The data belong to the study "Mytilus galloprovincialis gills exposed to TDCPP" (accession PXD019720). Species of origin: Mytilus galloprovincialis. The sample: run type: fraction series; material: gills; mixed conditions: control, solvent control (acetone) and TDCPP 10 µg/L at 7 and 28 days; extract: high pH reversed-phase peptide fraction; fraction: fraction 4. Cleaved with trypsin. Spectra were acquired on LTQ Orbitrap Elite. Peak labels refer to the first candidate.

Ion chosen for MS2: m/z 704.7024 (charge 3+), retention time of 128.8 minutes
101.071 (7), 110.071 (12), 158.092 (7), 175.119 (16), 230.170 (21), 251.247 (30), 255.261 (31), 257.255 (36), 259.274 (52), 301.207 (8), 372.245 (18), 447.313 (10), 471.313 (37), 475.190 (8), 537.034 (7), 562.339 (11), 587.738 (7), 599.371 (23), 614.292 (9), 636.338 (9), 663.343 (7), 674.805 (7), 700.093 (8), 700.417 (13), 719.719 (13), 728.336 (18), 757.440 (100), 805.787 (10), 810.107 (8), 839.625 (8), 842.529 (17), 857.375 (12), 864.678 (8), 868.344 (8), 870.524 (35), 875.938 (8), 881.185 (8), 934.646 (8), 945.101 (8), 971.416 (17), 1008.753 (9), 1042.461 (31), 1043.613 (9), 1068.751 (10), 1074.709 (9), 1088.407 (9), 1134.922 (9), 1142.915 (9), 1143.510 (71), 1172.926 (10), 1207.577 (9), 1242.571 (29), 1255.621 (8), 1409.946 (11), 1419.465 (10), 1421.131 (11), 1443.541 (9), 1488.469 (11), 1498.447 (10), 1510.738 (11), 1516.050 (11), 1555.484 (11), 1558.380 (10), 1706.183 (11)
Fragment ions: 101.071 (imm Q) | 158.092 (y1-NH3+) | 175.119 (y1+) | 230.170 (cleaved tag) | 301.207 (b1+) | 372.245 (b2+) | 471.313 (b3+) | 599.371 (b4+) | 614.292 (y4+) | 700.417 (b5+) | 728.336 (y5+) | 757.440 (b6+) | 842.529 (a7+) | 857.375 (y6+) | 870.524 (b7+) | 971.416 (y7+) | 1042.461 (y8+) | 1143.510 (y9+) | 1242.571 (y10+)
Sequence: (tmt)-AAVQTGLVTANENYEFR (99%)
Molecular formula: C90[13C]4H147N24[15N]O30 | Error: +0.2 ppm | Backbone bonds with an ion: 14 of 16 | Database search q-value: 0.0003 | Protein: Cilia- and flagella-associated protein 77 (MGAL_10B044027, A0A8B6F8W6) | Taxon: Mytilus galloprovincialis | Measured neutral mass: 2111.085 Da